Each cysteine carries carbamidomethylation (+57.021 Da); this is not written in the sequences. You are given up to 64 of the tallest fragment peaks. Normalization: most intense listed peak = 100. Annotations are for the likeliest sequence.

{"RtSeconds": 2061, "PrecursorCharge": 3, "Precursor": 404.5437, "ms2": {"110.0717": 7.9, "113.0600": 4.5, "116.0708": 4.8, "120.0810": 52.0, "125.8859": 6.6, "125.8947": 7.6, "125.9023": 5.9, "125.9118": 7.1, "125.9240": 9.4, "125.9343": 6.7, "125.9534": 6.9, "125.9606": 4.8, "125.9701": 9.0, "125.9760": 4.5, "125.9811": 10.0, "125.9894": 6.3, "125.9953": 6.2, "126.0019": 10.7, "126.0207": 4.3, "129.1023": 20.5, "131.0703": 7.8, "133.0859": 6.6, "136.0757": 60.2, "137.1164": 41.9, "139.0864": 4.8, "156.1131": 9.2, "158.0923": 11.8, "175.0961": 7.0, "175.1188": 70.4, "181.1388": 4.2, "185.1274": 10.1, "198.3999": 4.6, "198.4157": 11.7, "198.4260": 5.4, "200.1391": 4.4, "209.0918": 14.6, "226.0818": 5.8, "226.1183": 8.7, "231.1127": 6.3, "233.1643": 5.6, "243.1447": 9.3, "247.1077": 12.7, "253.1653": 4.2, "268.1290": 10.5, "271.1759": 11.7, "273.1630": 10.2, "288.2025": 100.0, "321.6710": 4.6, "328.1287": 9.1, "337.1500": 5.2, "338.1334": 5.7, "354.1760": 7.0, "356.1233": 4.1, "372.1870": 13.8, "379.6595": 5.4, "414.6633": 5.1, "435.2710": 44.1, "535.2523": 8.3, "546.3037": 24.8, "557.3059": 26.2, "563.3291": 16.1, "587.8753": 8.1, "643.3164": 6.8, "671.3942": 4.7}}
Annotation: {"175.1188": "y1+ +R", "288.2025": "y2+ +L", "435.2710": "y3+ +F", "563.3291": "y4+ +Q", "243.1447": "b2+ +NK", "372.1870": "b3+ +E", "535.2523": "b4+ +Y", "268.1290": "b4++", "158.0923": "y1-NH3+", "271.1759": "y2-NH3+", "546.3037": "y4-NH3+", "226.1183": "b2-NH3+", "354.1760": "b3-H2O+", "120.0810": "immonium F", "136.0757": "immonium Y"}
Candidate: NKEYNQFLR
Posterior probability: 99%
Molecular formula: C54H82N16O16
Precursor error: -0.2 ppm
Bonds covered: 7 of 8
Protein match: Centrosome and spindle pole-associated protein 1 (CSPP1, Q1MSJ5)
Residues: 180-188
Organism: Homo sapiens
Measured neutral mass: 1210.609 Da
Stretches of unproven order: N1-K2

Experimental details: Origin (species): Homo sapiens. Sample details: strain: DG75; material: Burkitt lymphoma cells; extract: phosphotyrosine enrichment; method: Q Exactive LC-MS/MS. The digestion used trypsin. The technique used to fragment the peptides was HCD.